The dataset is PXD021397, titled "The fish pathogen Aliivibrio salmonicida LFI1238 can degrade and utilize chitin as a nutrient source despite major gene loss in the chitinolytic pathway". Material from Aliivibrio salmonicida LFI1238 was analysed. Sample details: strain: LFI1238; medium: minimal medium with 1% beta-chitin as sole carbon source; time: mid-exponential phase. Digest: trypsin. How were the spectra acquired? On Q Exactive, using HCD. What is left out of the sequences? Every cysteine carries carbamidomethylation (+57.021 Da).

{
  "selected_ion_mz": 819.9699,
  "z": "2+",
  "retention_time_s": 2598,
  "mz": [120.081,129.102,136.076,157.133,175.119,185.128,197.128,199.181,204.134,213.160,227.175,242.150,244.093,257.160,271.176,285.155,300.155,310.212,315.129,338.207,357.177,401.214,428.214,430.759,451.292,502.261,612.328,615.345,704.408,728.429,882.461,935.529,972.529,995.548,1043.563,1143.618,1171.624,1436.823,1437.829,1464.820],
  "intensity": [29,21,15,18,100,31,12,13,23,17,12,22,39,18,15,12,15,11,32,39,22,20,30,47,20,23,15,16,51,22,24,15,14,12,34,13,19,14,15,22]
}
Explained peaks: y1 +R (175.119); y6 (704.408); y7(2+) +R (430.759); b3 +(pyro)-QII (338.207); b4 +L (451.292); b8 (935.529); b13 (1464.820); y2-NH3 (271.176); y8-NH3 (972.529); y9-NH3 (1043.563); y10-NH3 (1171.624); a2 (197.128); a3 (310.212); a13 (1436.823); internal II-CO (199.181); internal VI (213.160); internal II (227.175); internal LQ (242.150); immonium Y (136.076); a13 isotope (1437.829)
Best match: (pyro)-QIILQAERPYGVIR
Confidence in the match: 90%
Other contenders: none close
Modified residues: cyclisation to pyroglutamate on the N-terminus
Chemical formula: C75H123N21O20
Theoretical neutral mass: 1637.9253 Da
Backbone bonds with an ion: 5 of 13
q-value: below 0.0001
Source protein: beta-N-acetylhexosaminidase (VSAL_I2989, B6EGV7)
Position in protein: 123-136
Protein's organism: Aliivibrio salmonicida
Measured neutral mass: 1637.925 Da